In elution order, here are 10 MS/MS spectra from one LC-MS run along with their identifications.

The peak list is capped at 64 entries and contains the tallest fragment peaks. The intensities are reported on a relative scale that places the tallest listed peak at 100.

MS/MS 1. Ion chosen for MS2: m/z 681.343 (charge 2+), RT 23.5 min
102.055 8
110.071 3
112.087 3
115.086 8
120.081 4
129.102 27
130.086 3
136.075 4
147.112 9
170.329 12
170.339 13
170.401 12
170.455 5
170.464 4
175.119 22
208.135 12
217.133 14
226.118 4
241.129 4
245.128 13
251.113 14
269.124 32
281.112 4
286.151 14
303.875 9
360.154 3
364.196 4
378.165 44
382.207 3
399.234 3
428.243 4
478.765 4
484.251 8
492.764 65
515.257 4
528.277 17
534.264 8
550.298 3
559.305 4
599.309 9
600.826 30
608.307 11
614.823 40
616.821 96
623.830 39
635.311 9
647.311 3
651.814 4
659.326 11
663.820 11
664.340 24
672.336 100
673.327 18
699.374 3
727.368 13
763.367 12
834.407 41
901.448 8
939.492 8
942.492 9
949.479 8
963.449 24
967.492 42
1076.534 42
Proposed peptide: ERLEAQTRPFD
Conf.: firm
Measured neutral mass: 1360.671 Da
Termini: one end was not made by the enzyme
Fragment assignments:
102.055 8 a_1
110.071 3 unassigned
112.087 3 Imm-R-17
115.086 8 unassigned
120.081 4 Imm-F
129.102 27 unassigned
130.086 3 unassigned
136.075 4 unassigned
147.112 9 unassigned
170.329 12 unassigned
170.339 13 unassigned
170.401 12 unassigned
170.455 5 unassigned
170.464 4 unassigned
175.119 22 unassigned
208.135 12 unassigned
217.133 14 internal-PF-28
226.118 4 unassigned
241.129 4 unassigned
245.128 13 internal-PF
251.113 14 unassigned
269.124 32 b_2-17
281.112 4 y_2
286.151 14 b_2
303.875 9 unassigned
360.154 3 y_3-18
364.196 4 unassigned
378.165 44 y_3
382.207 3 b_3-17
399.234 3 b_3
428.243 4 unassigned
478.765 4 unassigned
484.251 8 b_8-17^2
492.764 65 b_8^2
515.257 4 unassigned
528.277 17 b_4
534.264 8 y_4
550.298 3 unassigned
559.305 4 unassigned
599.309 9 b_5
600.826 30 unassigned
608.307 11 y_10-17^2
614.823 40 b_10^2
616.821 96 y_10^2
623.830 39 unassigned
635.311 9 y_5
647.311 3 unassigned
651.814 4 unassigned
659.326 11 unassigned
663.820 11 unassigned
664.340 24 unassigned
672.336 100 precursor-18^2
673.327 18 unassigned
699.374 3 a_6
727.368 13 b_6
763.367 12 y_6
834.407 41 y_7
901.448 8 unassigned
939.492 8 unassigned
942.492 9 unassigned
949.479 8 unassigned
963.449 24 y_8
967.492 42 b_8-17
1076.534 42 y_9

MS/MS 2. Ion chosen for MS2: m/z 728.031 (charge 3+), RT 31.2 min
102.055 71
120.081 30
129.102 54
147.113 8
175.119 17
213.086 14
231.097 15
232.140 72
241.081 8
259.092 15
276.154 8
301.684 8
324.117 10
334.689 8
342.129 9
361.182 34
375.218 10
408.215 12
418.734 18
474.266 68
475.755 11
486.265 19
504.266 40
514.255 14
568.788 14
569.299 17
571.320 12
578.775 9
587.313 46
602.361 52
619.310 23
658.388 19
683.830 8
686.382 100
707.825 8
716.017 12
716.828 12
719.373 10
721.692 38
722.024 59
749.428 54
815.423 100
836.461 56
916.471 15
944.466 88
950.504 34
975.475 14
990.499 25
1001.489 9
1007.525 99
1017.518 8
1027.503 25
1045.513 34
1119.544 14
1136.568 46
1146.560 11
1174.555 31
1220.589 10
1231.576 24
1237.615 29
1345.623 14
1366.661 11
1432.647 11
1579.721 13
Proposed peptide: RLSETVEETEGNSFKLEGR isolated at M+1
Conf.: firm
Measured neutral mass: 2181.071 Da (M+1 peak)
Fragment assignments:
102.055 71 Imm-E
120.081 30 Imm-F
129.102 54 unassigned
147.113 8 unassigned
175.119 17 y_1
213.086 14 internal-ET-18
231.097 15 internal-ET
232.140 72 y_2
241.081 8 internal-EE-18
259.092 15 internal-EE
276.154 8 unassigned
301.684 8 y_5^2
324.117 10 unassigned
334.689 8 b_6-18^2
342.129 9 unassigned
361.182 34 y_3
375.218 10 y_6^2
408.215 12 b_7^2
418.734 18 y_7^2
474.266 68 y_4
475.755 11 y_8^2
486.265 19 b_4
504.266 40 y_9^2
514.255 14 b_9-18^2
568.788 14 y_10^2
569.299 17 b_5-18
571.320 12 unassigned
578.775 9 b_10-18^2
587.313 46 b_5
602.361 52 y_5
619.310 23 y_11^2
658.388 19 a_6
683.830 8 y_12^2
686.382 100 b_6
707.825 8 b_13-18^2
716.017 12 unassigned
716.828 12 b_13^2
719.373 10 unassigned
721.692 38 precursor-18^3
722.024 59 precursor-17^3
749.428 54 y_6
815.423 100 b_7
836.461 56 y_7
916.471 15 a_8
944.466 88 b_8
950.504 34 y_8
975.475 14 b_17^2
990.499 25 y_9-17
1001.489 9 unassigned
1007.525 99 y_9
1017.518 8 a_9
1027.503 25 b_9-18
1045.513 34 b_9
1119.544 14 y_10-17
1136.568 46 y_10
1146.560 11 a_10
1174.555 31 b_10
1220.589 10 y_11-17
1231.576 24 b_11
1237.615 29 y_11
1345.623 14 b_12
1366.661 11 y_12
1432.647 11 b_13
1579.721 13 b_14

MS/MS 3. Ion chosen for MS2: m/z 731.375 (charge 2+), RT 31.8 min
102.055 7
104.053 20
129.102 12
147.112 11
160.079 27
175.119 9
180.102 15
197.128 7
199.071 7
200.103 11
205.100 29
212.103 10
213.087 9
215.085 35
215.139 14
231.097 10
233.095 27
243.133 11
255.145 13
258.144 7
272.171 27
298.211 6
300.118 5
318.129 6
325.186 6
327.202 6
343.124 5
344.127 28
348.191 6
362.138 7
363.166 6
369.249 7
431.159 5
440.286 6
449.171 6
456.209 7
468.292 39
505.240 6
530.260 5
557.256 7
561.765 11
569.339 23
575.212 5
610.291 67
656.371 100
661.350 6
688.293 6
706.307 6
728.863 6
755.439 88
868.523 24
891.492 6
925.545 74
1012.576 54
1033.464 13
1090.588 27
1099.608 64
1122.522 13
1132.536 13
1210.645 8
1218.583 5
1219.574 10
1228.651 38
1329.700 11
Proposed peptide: MTESSGLVSTPVPR isolated at M+1
Conf.: firm
Measured neutral mass: 1460.735 Da (M+1 peak)
Fragment assignments:
102.055 7 Imm-E
104.053 20 Imm-M
129.102 12 unassigned
147.112 11 unassigned
160.079 27 unassigned
175.119 9 y_1
180.102 15 unassigned
197.128 7 internal-PV
199.071 7 unassigned
200.103 11 unassigned
205.100 29 a_2
212.103 10 unassigned
213.087 9 internal-TE-18
215.085 35 b_2-18
215.139 14 unassigned
231.097 10 internal-TE
233.095 27 b_2
243.133 11 unassigned
255.145 13 y_2-17
258.144 7 internal-SGL
272.171 27 y_2
298.211 6 unassigned
300.118 5 internal-TES-18
318.129 6 internal-TES
325.186 6 unassigned
327.202 6 unassigned
343.124 5 unassigned
344.127 28 b_3-18
348.191 6 unassigned
362.138 7 b_3
363.166 6 unassigned
369.249 7 unassigned
431.159 5 b_4-18
440.286 6 unassigned
449.171 6 b_4
456.209 7 unassigned
468.292 39 y_4
505.240 6 unassigned
530.260 5 unassigned
557.256 7 unassigned
561.765 11 unassigned
569.339 23 y_5
575.212 5 b_6-18
610.291 67 unassigned
656.371 100 y_6
661.350 6 unassigned
688.293 6 b_7-18
706.307 6 b_7
728.863 6 unassigned
755.439 88 y_7
868.523 24 y_8
891.492 6 unassigned
925.545 74 y_9
1012.576 54 y_10
1033.464 13 unassigned
1090.588 27 unassigned
1099.608 64 y_11
1122.522 13 unassigned
1132.536 13 unassigned
1210.645 8 y_12-18
1218.583 5 unassigned
1219.574 10 unassigned
1228.651 38 y_12
1329.700 11 y_13

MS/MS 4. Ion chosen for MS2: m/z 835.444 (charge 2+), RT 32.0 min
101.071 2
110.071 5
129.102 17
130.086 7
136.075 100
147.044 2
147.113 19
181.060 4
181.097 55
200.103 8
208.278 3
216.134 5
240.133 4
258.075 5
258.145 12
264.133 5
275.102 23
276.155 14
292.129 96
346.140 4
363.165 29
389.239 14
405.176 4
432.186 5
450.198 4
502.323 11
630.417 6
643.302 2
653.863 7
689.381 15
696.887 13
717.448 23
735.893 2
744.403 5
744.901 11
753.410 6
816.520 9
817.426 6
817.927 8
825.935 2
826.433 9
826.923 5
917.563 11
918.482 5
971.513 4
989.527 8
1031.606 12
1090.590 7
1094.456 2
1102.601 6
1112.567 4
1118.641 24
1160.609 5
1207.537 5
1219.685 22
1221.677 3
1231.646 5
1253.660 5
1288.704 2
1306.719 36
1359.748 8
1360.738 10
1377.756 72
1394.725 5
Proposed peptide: YQASTSNTVSKLLEK isolated at M+1
Conf.: firm
Measured neutral mass: 1668.873 Da (M+1 peak)
Fragment assignments:
101.071 2 Imm-Q
110.071 5 unassigned
129.102 17 y_1-18
130.086 7 y_1-17
136.075 100 Imm-Y
147.044 2 unassigned
147.113 19 y_1
181.060 4 unassigned
181.097 55 unassigned
200.103 8 internal-QA
208.278 3 unassigned
216.134 5 internal-SK
240.133 4 unassigned
258.075 5 unassigned
258.145 12 y_2-18
264.133 5 a_2
275.102 23 b_2-17
276.155 14 y_2
292.129 96 b_2
346.140 4 b_3-17
363.165 29 b_3
389.239 14 y_3
405.176 4 unassigned
432.186 5 b_4-18
450.198 4 b_4
502.323 11 y_4
630.417 6 y_5
643.302 2 unassigned
653.863 7 y_12^2
689.381 15 y_13^2
696.887 13 unassigned
717.448 23 y_6
735.893 2 unassigned
744.403 5 y_14-18^2
744.901 11 y_14-17^2
753.410 6 y_14^2
816.520 9 y_7
817.426 6 unassigned
817.927 8 unassigned
825.935 2 precursor-18^2
826.433 9 precursor-17^2
826.923 5 unassigned
917.563 11 y_8
918.482 5 unassigned
971.513 4 unassigned
989.527 8 unassigned
1031.606 12 y_9
1090.590 7 unassigned
1094.456 2 unassigned
1102.601 6 unassigned
1112.567 4 unassigned
1118.641 24 y_10
1160.609 5 unassigned
1207.537 5 unassigned
1219.685 22 y_11
1221.677 3 unassigned
1231.646 5 unassigned
1253.660 5 unassigned
1288.704 2 y_12-18
1306.719 36 y_12
1359.748 8 y_13-18
1360.738 10 y_13-17
1377.756 72 y_13
1394.725 5 unassigned

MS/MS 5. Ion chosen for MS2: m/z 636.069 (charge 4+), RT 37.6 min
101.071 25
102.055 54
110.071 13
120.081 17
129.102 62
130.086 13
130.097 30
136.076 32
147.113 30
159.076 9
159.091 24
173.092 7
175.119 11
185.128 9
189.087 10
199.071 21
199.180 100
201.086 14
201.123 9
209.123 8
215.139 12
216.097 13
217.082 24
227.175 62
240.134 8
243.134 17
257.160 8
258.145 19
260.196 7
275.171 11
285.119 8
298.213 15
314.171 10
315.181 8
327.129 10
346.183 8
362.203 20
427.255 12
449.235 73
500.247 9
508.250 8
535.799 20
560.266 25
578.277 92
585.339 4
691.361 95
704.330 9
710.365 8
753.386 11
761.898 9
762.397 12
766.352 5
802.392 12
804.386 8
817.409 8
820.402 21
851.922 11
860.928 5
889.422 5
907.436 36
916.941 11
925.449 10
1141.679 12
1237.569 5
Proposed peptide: ILAEWKQKYEESQSELESSQK isolated at M+1
Conf.: firm
Measured neutral mass: 2540.247 Da (M+1 peak)
Fragment assignments:
101.071 25 Imm-Q
102.055 54 Imm-E
110.071 13 unassigned
120.081 17 unassigned
129.102 62 y_1-18
130.086 13 y_1-17
130.097 30 unassigned
136.076 32 Imm-Y
147.113 30 y_1
159.076 9 unassigned
159.091 24 Imm-W
173.092 7 y_3-17^2
175.119 11 unassigned
185.128 9 internal-LA
189.087 10 internal-ES-28
199.071 21 internal-ES-18
199.180 100 a_2
201.086 14 internal-AE
201.123 9 unassigned
209.123 8 unassigned
215.139 12 internal-EL-28
216.097 13 internal-SQ
217.082 24 internal-ES
227.175 62 b_2
240.134 8 unassigned
243.134 17 internal-EL
257.160 8 y_2-18
258.145 19 y_2-17
260.196 7 unassigned
275.171 11 y_2
285.119 8 unassigned
298.213 15 b_3
314.171 10 internal-LAE
315.181 8 internal-WK
327.129 10 unassigned
346.183 8 y_6^2
362.203 20 y_3
427.255 12 b_4
449.235 73 y_4
500.247 9 internal-LAEW
508.250 8 unassigned
535.799 20 unassigned
560.266 25 y_5-18
578.277 92 y_5
585.339 4 unassigned
691.361 95 y_6
704.330 9 unassigned
710.365 8 unassigned
753.386 11 b_12^2
761.898 9 unassigned
762.397 12 unassigned
766.352 5 unassigned
802.392 12 y_7-18
804.386 8 unassigned
817.409 8 b_13^2
820.402 21 y_7
851.922 11 b_14-18^2
860.928 5 b_14^2
889.422 5 y_8-18
907.436 36 y_8
916.941 11 b_15-17^2
925.449 10 b_15^2
1141.679 12 unassigned
1237.569 5 unassigned

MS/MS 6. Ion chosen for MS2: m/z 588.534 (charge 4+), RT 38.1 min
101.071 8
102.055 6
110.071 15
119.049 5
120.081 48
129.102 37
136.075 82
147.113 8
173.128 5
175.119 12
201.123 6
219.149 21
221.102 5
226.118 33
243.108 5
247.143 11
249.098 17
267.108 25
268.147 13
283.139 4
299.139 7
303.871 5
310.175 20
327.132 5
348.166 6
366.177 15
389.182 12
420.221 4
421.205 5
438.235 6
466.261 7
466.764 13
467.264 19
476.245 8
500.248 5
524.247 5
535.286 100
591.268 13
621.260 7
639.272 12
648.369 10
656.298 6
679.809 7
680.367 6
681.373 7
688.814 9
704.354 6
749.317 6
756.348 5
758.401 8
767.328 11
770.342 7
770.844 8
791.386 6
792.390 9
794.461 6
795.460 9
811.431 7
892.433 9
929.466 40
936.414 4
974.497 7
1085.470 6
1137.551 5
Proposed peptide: EHVGTDQFGNKYYYIPQYK isolated at M+1
Conf.: firm
Measured neutral mass: 2350.107 Da (M+1 peak)
Fragment assignments:
101.071 8 Imm-Q
102.055 6 a_1
110.071 15 Imm-H
119.049 5 unassigned
120.081 48 Imm-F
129.102 37 y_1-18
136.075 82 Imm-Y
147.113 8 y_1
173.128 5 unassigned
175.119 12 unassigned
201.123 6 unassigned
219.149 21 unassigned
221.102 5 unassigned
226.118 33 internal-PQ
243.108 5 unassigned
247.143 11 unassigned
249.098 17 b_2-18
267.108 25 b_2
268.147 13 y_4^2
283.139 4 unassigned
299.139 7 internal-YY-28
303.871 5 unassigned
310.175 20 y_2
327.132 5 internal-YY
348.166 6 b_3-18
366.177 15 b_3
389.182 12 internal-PQY
420.221 4 y_3-18
421.205 5 y_3-17
438.235 6 y_3
466.261 7 unassigned
466.764 13 unassigned
467.264 19 unassigned
476.245 8 unassigned
500.248 5 unassigned
524.247 5 b_5
535.286 100 y_4
591.268 13 unassigned
621.260 7 b_6-18
639.272 12 b_6
648.369 10 y_5
656.298 6 unassigned
679.809 7 b_12-18^2
680.367 6 unassigned
681.373 7 unassigned
688.814 9 b_12^2
704.354 6 unassigned
749.317 6 b_7-18
756.348 5 unassigned
758.401 8 unassigned
767.328 11 b_7
770.342 7 b_13^2
770.844 8 b_13^2 M+1
791.386 6 unassigned
792.390 9 y_12^2
794.461 6 unassigned
795.460 9 unassigned
811.431 7 y_6
892.433 9 unassigned
929.466 40 unassigned
936.414 4 unassigned
974.497 7 y_7
1085.470 6 b_10
1137.551 5 y_8

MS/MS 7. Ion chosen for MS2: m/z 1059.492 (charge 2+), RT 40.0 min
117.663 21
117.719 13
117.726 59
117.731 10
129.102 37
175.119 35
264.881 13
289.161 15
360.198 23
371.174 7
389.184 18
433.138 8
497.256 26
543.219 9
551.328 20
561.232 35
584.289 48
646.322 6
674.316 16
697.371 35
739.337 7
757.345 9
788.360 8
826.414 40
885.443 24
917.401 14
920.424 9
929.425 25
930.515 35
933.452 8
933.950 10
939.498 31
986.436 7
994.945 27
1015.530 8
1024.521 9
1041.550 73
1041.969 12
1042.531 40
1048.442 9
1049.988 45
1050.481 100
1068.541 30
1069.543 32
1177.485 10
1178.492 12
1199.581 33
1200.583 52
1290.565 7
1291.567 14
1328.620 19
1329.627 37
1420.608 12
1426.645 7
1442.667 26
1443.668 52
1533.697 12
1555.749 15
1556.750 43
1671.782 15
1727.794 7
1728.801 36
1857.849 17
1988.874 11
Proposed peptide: KMEGDLNEMEIQLGH(+15.99)SNR isolated at M+1
Conf.: firm
Measured neutral mass: 2116.969 Da (M+1 peak)
Fragment assignments:
117.663 21 unassigned
117.719 13 unassigned
117.726 59 unassigned
117.731 10 unassigned
129.102 37 unassigned
175.119 35 y_1
264.881 13 unassigned
289.161 15 y_2
360.198 23 unassigned
371.174 7 b_3-18
389.184 18 b_3
433.138 8 internal-MEGD
497.256 26 unassigned
543.219 9 b_5-18
551.328 20 unassigned
561.232 35 b_5
584.289 48 unassigned
646.322 6 a_6
674.316 16 b_6
697.371 35 unassigned
739.337 7 unassigned
757.345 9 b_13-18^2
788.360 8 b_7
826.414 40 unassigned
885.443 24 unassigned
917.401 14 b_8
920.424 9 y_16-18^2
929.425 25 y_16^2
930.515 35 unassigned
933.452 8 unassigned
933.950 10 unassigned
939.498 31 unassigned
986.436 7 y_17-17^2
994.945 27 y_17^2
1015.530 8 unassigned
1024.521 9 unassigned
1041.550 73 unassigned
1041.969 12 unassigned
1042.531 40 unassigned
1048.442 9 b_9
1049.988 45 precursor-18^2
1050.481 100 precursor-17^2
1068.541 30 unassigned
1069.543 32 y_9
1177.485 10 b_10
1178.492 12 b_10 M+1
1199.581 33 unassigned
1200.583 52 y_10
1290.565 7 b_11
1291.567 14 b_11 M+1
1328.620 19 unassigned
1329.627 37 y_11
1420.608 12 unassigned
1426.645 7 y_12-17
1442.667 26 unassigned
1443.668 52 y_12
1533.697 12 unassigned
1555.749 15 unassigned
1556.750 43 y_13
1671.782 15 y_14
1727.794 7 unassigned
1728.801 36 y_15
1857.849 17 y_16
1988.874 11 y_17

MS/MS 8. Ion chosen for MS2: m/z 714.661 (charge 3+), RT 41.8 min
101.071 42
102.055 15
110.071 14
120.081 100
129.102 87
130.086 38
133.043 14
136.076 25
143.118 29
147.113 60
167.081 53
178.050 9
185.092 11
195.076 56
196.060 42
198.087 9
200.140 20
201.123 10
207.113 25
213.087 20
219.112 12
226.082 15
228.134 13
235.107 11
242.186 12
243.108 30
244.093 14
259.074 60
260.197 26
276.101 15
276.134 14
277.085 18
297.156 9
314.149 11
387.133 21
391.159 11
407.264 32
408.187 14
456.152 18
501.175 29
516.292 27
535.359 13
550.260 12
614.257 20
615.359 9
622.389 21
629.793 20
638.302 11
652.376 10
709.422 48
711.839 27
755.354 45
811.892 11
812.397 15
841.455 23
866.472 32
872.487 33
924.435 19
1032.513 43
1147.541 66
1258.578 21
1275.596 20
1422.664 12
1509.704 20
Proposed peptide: EM(+15.99)QNLSFQDC(+57.02)YSSKFLK isolated at M+1
Conf.: firm
Measured neutral mass: 2140.961 Da (M+1 peak)
Fragment assignments:
101.071 42 Imm-Q
102.055 15 a_1
110.071 14 unassigned
120.081 100 Imm-F
129.102 87 y_1-18
130.086 38 y_1-17
133.043 14 Imm-C(cam)
136.076 25 Imm-Y
143.118 29 unassigned
147.113 60 y_1
167.081 53 unassigned
178.050 9 unassigned
185.092 11 unassigned
195.076 56 unassigned
196.060 42 unassigned
198.087 9 unassigned
200.140 20 internal-NL-28
201.123 10 internal-LS
207.113 25 internal-SF-28
213.087 20 b_2-64
219.112 12 unassigned
226.082 15 unassigned
228.134 13 internal-NL
235.107 11 internal-SF
242.186 12 y_2-18
243.108 30 internal-QN
244.093 14 internal-QD
259.074 60 b_2-18
260.197 26 y_2
276.101 15 internal-M(+15.99)Q
276.134 14 internal-FQ
277.085 18 b_2
297.156 9 unassigned
314.149 11 unassigned
387.133 21 b_3-18
391.159 11 internal-FQD
407.264 32 y_3
408.187 14 unassigned
456.152 18 unassigned
501.175 29 b_4-18
516.292 27 unassigned
535.359 13 y_4
550.260 12 unassigned
614.257 20 b_5-18
615.359 9 unassigned
622.389 21 y_5
629.793 20 y_10-17^2
638.302 11 y_10^2
652.376 10 unassigned
709.422 48 y_6
711.839 27 y_11^2
755.354 45 y_12^2
811.892 11 y_13^2
812.397 15 y_13^2 M+1
841.455 23 unassigned
866.472 32 unassigned
872.487 33 y_7
924.435 19 y_15-17^2
1032.513 43 y_8
1147.541 66 y_9
1258.578 21 y_10-17
1275.596 20 y_10
1422.664 12 y_11
1509.704 20 y_12

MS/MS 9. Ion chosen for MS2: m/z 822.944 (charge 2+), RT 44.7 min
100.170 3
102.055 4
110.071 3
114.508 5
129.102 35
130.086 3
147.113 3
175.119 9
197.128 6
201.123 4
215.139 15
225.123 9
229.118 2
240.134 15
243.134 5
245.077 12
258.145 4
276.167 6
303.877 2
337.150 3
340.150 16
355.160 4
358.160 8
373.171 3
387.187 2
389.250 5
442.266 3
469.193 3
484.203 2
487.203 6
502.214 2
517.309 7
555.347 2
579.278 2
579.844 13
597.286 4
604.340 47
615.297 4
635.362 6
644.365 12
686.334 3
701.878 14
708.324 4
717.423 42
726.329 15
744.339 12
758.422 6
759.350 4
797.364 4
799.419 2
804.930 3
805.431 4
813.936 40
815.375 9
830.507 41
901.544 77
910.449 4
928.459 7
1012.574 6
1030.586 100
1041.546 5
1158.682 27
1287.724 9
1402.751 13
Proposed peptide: Q(+0.98)LDEKEALISQLTR
Conf.: firm
Measured neutral mass: 1643.873 Da
Fragment assignments:
100.170 3 unassigned
102.055 4 a_1
110.071 3 unassigned
114.508 5 unassigned
129.102 35 unassigned
130.086 3 unassigned
147.113 3 unassigned
175.119 9 y_1
197.128 6 unassigned
201.123 4 internal-IS
215.139 15 a_2
225.123 9 b_2-18
229.118 2 internal-LD
240.134 15 internal-EK-18
243.134 5 b_2
245.077 12 internal-DE
258.145 4 internal-EK
276.167 6 y_2
303.877 2 unassigned
337.150 3 unassigned
340.150 16 b_3-18
355.160 4 internal-DEK-18
358.160 8 b_3
373.171 3 internal-DEK
387.187 2 internal-EKE
389.250 5 y_3
442.266 3 y_8-18^2
469.193 3 b_4-18
484.203 2 unassigned
487.203 6 b_4
502.214 2 internal-DEKE
517.309 7 y_4
555.347 2 unassigned
579.278 2 unassigned
579.844 13 y_10^2
597.286 4 b_5-18
604.340 47 y_5
615.297 4 b_5
635.362 6 y_11-18^2
644.365 12 y_11^2
686.334 3 unassigned
701.878 14 y_12^2
708.324 4 unassigned
717.423 42 y_6
726.329 15 b_6-18
744.339 12 b_6
758.422 6 y_13^2
759.350 4 unassigned
797.364 4 b_7-18
799.419 2 unassigned
804.930 3 unassigned
805.431 4 unassigned
813.936 40 precursor-18^2
815.375 9 b_7
830.507 41 y_7
901.544 77 y_8
910.449 4 b_8-18
928.459 7 b_8
1012.574 6 y_9-18
1030.586 100 y_9
1041.546 5 b_9
1158.682 27 y_10
1287.724 9 y_11
1402.751 13 y_12

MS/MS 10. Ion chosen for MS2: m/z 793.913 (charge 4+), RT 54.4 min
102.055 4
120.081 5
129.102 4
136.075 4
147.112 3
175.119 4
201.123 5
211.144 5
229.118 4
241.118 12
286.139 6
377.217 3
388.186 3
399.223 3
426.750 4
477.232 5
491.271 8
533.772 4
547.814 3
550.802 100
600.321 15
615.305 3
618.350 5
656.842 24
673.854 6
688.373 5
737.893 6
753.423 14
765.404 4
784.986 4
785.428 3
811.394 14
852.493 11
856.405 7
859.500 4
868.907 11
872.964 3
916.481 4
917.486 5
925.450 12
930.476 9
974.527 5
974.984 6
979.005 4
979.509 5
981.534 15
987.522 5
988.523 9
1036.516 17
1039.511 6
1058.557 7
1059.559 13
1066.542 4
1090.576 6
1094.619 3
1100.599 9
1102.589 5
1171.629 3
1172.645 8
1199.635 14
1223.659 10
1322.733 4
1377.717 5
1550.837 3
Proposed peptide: DVRTPLAVELEVLDGHDPDPGRLLC(+57.02)QTR isolated at M+1
Conf.: good
Measured neutral mass: 3171.623 Da (M+1 peak)
Fragment assignments:
102.055 4 Imm-E
120.081 5 unassigned
129.102 4 unassigned
136.075 4 unassigned
147.112 3 unassigned
175.119 4 y_1
201.123 5 internal-VE-28
211.144 5 internal-PL
229.118 4 internal-VE
241.118 12 unassigned
286.139 6 internal-LDG
377.217 3 b_7^2
388.186 3 unassigned
399.223 3 unassigned
426.750 4 b_8^2
477.232 5 unassigned
491.271 8 b_9^2
533.772 4 unassigned
547.814 3 b_10^2
550.802 100 y_9^2
600.321 15 unassigned
615.305 3 unassigned
618.350 5 unassigned
656.842 24 y_11^2
673.854 6 unassigned
688.373 5 unassigned
737.893 6 unassigned
753.423 14 b_7
765.404 4 unassigned
784.986 4 unassigned
785.428 3 unassigned
811.394 14 y_14^2
852.493 11 b_8
856.405 7 unassigned
859.500 4 unassigned
868.907 11 y_15^2
872.964 3 b_16^2
916.481 4 unassigned
917.486 5 unassigned
925.450 12 y_16^2
930.476 9 b_17^2
974.527 5 unassigned
974.984 6 y_17^2
979.005 4 b_18^2
979.509 5 b_18^2 M+1
981.534 15 b_9
987.522 5 unassigned
988.523 9 unassigned
1036.516 17 b_19^2
1039.511 6 y_18^2
1058.557 7 unassigned
1059.559 13 unassigned
1066.542 4 unassigned
1090.576 6 unassigned
1094.619 3 b_10
1100.599 9 y_9
1102.589 5 unassigned
1171.629 3 unassigned
1172.645 8 unassigned
1199.635 14 unassigned
1223.659 10 b_11
1322.733 4 b_12
1377.717 5 unassigned
1550.837 3 b_14

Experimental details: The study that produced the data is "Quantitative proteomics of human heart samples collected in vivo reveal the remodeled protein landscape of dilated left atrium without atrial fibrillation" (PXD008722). In terms of species, the sample is from Homo sapiens. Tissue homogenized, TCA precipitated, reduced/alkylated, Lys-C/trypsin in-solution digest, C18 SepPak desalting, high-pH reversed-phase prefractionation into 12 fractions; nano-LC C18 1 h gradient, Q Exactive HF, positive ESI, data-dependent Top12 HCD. The sample: material: right atrium biopsy; clinical group: mitral valve regurgitation; fraction: 9. Protein digestion was performed with trypsin. Fragmentation method: HCD.